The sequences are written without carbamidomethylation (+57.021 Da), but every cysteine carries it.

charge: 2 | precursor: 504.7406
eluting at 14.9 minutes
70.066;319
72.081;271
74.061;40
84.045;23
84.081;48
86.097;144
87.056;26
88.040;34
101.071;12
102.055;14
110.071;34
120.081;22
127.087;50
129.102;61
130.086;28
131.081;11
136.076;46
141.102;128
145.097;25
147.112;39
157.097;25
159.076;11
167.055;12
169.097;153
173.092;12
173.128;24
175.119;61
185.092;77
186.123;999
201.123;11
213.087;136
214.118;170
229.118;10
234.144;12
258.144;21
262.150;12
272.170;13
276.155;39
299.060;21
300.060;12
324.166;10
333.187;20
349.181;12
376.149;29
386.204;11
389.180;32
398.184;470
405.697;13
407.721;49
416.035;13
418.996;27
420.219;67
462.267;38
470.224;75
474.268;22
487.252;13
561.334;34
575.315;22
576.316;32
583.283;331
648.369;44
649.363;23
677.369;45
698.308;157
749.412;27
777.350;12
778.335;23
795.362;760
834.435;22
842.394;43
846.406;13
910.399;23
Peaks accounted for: immonium P (70.07), immonium V (72.08), a1 (87.06), immonium D (88.04), SA-CO internal (131.08), immonium Y (136.08), SA internal (159.08), y1 (175.12), PD-CO internal (185.09), a2 (186.12), PD internal (213.09), b2 (214.12), y2 (262.15), y3 (333.19), PDY internal (376.15), y7-H2O++ (389.18), y7++ (398.18), y4 (420.22), y5 (583.28), y6 (698.31), y7-H2O (777.35), y7-NH3 (778.34), y7 (795.36)
Interpretation: NVPDYSASR
Confidence: 99%
Next best: none close
Modified residues: none
Elemental formula: C42H65N13O16
Precursor mass error: -0.6 ppm
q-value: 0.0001
Species: Nezara viridula
Measured neutral mass: 1007.467 Da
Stretches of unproven order: N1-V2

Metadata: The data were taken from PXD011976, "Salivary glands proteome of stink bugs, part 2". The material is from Nezara viridula. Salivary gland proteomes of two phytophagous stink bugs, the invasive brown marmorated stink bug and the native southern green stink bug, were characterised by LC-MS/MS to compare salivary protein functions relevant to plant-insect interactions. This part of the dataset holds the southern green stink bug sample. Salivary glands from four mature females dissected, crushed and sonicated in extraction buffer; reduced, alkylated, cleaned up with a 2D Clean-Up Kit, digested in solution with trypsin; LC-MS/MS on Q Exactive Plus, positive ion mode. Sample details: material: salivary glands; sex and stage: mature female; extract: soluble protein extract, trypsin digest. The protease here was trypsin. Mass spectrometer: Q Exactive Plus.